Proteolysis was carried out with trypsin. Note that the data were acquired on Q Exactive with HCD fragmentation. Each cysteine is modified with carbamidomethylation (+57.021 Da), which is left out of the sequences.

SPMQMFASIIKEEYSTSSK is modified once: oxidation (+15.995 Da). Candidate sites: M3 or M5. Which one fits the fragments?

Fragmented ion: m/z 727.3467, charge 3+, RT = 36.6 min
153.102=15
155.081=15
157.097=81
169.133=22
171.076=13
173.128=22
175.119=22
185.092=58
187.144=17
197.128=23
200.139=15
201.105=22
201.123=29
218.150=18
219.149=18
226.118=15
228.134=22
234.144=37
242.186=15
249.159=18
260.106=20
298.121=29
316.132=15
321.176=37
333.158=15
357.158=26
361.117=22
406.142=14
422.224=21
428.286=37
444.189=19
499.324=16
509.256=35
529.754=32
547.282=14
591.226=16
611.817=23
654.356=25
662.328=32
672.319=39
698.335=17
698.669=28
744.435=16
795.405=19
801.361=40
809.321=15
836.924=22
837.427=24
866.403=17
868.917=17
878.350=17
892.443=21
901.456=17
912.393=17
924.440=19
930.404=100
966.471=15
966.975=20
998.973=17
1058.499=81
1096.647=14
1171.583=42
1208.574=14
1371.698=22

Judged by b(3) at 316.132, b(4) at 444.189 and y(15)^2+ at 868.917, the fit is to M5 and not to M3. The modification is placed on M5, which gives SPMQM(ox)FASIIKEEYSTSSK.

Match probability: 0.99
Ions assigned: 234.144 y(2), 321.176 y(3), 422.224 y(4), 509.256 y(5), 672.319 y(6), 801.361 y(7), 930.404 y(8), 1058.499 y(9), 529.754 y(9)^2+, 1171.583 y(10), 1371.698 y(12), 795.405 y(14)^2+, 868.917 y(15)^2+, 698.335 y(18)^3+, 185.092 b(2), 316.132 b(3), 444.189 b(4), 591.226 b(5), 912.393 y(8)-H2O, 836.924 y(15)-CH4SO^2+, 924.440 y(16)-NH3^2+, 298.121 b(3)-H2O, 878.350 b(8)-H2O, 157.097 a(2), 173.128 int(SI-CO), 201.123 int(SI), 242.186 int(IK), 260.106 int(MQ), 357.158 int(PMQ), 698.669 y(18)^3+ M+1, 837.427 y(15)-CH4SO^2+ M+1